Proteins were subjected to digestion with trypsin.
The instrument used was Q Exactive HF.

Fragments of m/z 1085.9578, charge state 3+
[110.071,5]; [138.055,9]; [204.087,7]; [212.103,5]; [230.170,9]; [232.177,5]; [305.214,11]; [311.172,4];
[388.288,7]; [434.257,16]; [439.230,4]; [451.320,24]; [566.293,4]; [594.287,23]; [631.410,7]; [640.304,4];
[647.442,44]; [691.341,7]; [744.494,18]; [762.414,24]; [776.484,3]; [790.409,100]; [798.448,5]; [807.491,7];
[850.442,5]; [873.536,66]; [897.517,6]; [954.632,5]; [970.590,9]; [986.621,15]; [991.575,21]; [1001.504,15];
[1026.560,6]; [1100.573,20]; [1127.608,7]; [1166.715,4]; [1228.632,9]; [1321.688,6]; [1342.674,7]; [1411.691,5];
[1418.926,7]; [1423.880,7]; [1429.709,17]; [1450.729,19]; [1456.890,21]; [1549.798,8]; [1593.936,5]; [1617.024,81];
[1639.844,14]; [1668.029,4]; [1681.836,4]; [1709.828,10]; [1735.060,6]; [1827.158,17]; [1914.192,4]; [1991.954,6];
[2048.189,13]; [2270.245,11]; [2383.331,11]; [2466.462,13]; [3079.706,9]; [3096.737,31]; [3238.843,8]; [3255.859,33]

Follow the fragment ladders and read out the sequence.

The precursor is at m/z 1085.9578, its charge is 3+, and its neutral mass is 3254.852 Da.

Take water plus a proton (19.018) as the start and read the y series from the C-terminus:
y1 451.320: +432.302 = K(+304.21)
y3 647.442: +196.122 = possibly P + V
y4 776.484: +129.042 = E
y5 873.536: +97.052 = P
y6 986.621: +113.085 = L/I
y7 1418.926: +432.305 = K(+304.21)
y9 1617.024: +198.098 = possibly P + T
y11 1827.158: +210.134 = possibly L/I + P
y12 1914.192: +87.034 = S
y ion 2466.462: +552.270 = a gap, left open
From the final y ion to the full peptide (MH+): 789.40 = a gap, left open

The b-ion series, read from the N-terminus, with a start of 1.007 (one proton):
b1 434.257: +433.250 = E with the terminal +304.21
b2 594.287: +160.030 = C(+57.02)
b3 691.341: +97.054 = P
b4 790.409: +99.068 = V
b6 1001.504: +211.095 = possibly N + P
b7 1100.573: +99.069 = V
b8 1228.632: +128.059 = Q
b9 1342.674: +114.042 = N
b10 1429.709: +87.035 = S
b12 1639.844: +210.135 = possibly L/I + P
b ion 2270.245: +630.401 = a gap, left open
b ion 2383.331: +113.086 = L/I

Putting the steps together: [TMTpro]-EC[Carbamidomethyl]PV[211.095]VQNS[210.135][198.098]K[TMTpro]LPE[196.122]K[TMTpro]. This is not a full sequence. Mass does not tell L from I, so L stands for either.

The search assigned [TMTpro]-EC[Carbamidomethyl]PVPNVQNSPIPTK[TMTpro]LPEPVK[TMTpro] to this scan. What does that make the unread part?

PN weighs 211.096, for the gap of 211.095.
PI weighs 210.137, for the gap of 210.135.
PT weighs 198.100, for the gap of 198.098.
PV weighs 196.121, for the gap of 196.122.
Total: 3254.852 Da calculated, 3254.852 Da from the precursor.

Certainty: confident
Assignments: 212.103: int PN | 305.214: whole tag | 311.172: int VPN | 434.257: b1 | 439.230: int PNVQ | 451.320: y1 | 566.293: a2 | 594.287: b2 | 631.410: int PTK[TMTpro] | 640.304: int PNVQNS | 647.442: y3 | 691.341: b3 | 744.494: int IPTK[TMTpro] | 762.414: a4 | 776.484: y4 | 790.409: b4 | 873.536: y5 | 954.632: int PIPTK[TMTpro]L | 970.590: int PTK[TMTpro]LPE | 986.621: y6 | 1001.504: b6 | 1100.573: b7 | 1228.632: b8 | 1342.674: b9 | 1411.691: b10-H2O | 1418.926: y7 | 1429.709: b10 | 1617.024: y9 | 1639.844: b12 | 1827.158: y11 | 1914.192: y12 | 2270.245: b15 | 2383.331: b16 | 2466.462: y17 | 3255.859: precursor